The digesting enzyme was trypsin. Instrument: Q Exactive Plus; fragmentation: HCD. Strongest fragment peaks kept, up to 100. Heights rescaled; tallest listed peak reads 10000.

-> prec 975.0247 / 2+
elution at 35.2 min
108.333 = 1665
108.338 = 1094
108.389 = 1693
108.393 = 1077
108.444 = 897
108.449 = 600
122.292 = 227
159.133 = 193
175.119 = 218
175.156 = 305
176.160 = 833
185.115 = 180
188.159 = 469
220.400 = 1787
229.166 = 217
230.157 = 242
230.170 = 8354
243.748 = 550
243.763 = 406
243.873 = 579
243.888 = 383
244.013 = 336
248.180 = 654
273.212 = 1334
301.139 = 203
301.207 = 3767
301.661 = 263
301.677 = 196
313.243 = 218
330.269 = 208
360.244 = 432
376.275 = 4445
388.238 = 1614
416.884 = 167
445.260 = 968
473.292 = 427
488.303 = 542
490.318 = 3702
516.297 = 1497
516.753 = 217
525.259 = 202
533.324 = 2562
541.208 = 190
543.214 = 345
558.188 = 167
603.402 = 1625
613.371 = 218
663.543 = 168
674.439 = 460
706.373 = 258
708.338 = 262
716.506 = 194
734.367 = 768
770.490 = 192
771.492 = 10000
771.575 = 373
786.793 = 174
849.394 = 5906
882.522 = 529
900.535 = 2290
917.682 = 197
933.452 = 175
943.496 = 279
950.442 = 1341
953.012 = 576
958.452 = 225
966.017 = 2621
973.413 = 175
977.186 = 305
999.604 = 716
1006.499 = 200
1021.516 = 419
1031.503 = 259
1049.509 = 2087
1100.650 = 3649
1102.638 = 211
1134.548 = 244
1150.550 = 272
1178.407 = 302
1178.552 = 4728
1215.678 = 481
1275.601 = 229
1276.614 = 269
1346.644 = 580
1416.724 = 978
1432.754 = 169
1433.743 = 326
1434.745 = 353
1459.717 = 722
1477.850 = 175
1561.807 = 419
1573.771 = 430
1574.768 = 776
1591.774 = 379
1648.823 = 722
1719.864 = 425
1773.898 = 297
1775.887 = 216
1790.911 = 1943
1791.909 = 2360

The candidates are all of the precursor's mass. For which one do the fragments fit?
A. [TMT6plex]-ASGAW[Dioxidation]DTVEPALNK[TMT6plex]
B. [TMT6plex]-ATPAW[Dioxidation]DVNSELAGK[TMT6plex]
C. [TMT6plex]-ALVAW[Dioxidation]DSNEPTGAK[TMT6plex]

The answer is A, [TMT6plex]-ASGAW[Dioxidation]DTVEPALNK[TMT6plex].

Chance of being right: 0.90
Peak assignments: 376.275 y1+, 490.318 y2+, 603.402 y3+, 674.439 y4+, 771.492 y5+, 900.535 y6+, 999.604 y7+, 1100.650 y8+, 1215.678 y9+, 1433.743 y10+, 1561.807 y12+, 1648.823 y13+, 301.207 b1+, 388.238 b2+, 445.260 b3+, 516.297 b4+, 734.367 b5+, 849.394 b6+, 950.442 b7+, 1049.509 b8+, 1178.552 b9+, 1275.601 b10+, 1346.644 b11+, 1459.717 b12+, 1573.771 b13+, 473.292 y2-NH3+, 882.522 y6-H2O+, 1416.724 y10-NH3+, 1031.503 b8-H2O+, 273.212 a1+, 360.244 a2+, 488.303 a4+, 706.373 a5+, 1021.516 a8+, 1150.550 a9+, 966.017 parent-H2O++, 230.170 whole tag, 1276.614 b10+ isotope, 1434.745 y10+ isotope, 1574.768 b13+ isotope